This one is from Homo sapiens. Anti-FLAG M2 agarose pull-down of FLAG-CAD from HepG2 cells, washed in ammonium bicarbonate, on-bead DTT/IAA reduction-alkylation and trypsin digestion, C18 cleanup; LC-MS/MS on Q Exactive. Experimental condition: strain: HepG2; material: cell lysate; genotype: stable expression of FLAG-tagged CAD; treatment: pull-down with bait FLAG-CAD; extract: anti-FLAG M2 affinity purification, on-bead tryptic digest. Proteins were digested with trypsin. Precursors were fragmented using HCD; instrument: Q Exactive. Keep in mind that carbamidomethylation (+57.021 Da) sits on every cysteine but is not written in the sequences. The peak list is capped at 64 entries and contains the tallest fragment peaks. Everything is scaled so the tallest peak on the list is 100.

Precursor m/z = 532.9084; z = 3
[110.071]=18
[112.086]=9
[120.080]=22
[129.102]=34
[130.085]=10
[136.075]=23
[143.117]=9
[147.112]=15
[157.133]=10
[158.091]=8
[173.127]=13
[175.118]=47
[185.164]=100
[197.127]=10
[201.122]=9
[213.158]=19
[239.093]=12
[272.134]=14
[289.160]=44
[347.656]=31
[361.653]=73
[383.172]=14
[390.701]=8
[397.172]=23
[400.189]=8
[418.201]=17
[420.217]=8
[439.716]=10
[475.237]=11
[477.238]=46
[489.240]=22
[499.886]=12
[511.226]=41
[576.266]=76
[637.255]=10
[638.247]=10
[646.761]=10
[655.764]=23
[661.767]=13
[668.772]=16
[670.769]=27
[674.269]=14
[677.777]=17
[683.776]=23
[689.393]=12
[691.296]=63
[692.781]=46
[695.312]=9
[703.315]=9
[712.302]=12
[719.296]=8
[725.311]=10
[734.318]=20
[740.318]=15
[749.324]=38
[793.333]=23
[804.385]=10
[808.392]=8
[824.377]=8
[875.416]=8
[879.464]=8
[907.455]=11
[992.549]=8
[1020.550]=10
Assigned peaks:
m/z 112.086: R-NH3 immonium
m/z 158.091: y1-NH3
m/z 175.118: y1
m/z 185.164: a2
m/z 213.158: b2
m/z 272.134: y2-NH3
m/z 289.160: y2
m/z 400.189: y3-H2O
m/z 418.201: y3
m/z 489.240: y4
m/z 499.886: y14+++
m/z 576.266: y5
m/z 655.764: y12-NH3++
m/z 674.269: y6-NH3
m/z 683.776: y13-H2O++
m/z 691.296: y6
m/z 692.781: y13++
m/z 740.318: y14-H2O++
m/z 749.324: y14++
m/z 793.333: b8
m/z 804.385: y7
m/z 875.416: y8
Candidates, best first:
1) VLGTSPEAIDSAENR with a calcium ion in place of two protons (+37.947 Da) (unlocalised) (90%)
Source protein: Multifunctional protein CAD (CAD, P27708); Residues: 1034-1048; Observed mass: 1595.703 Da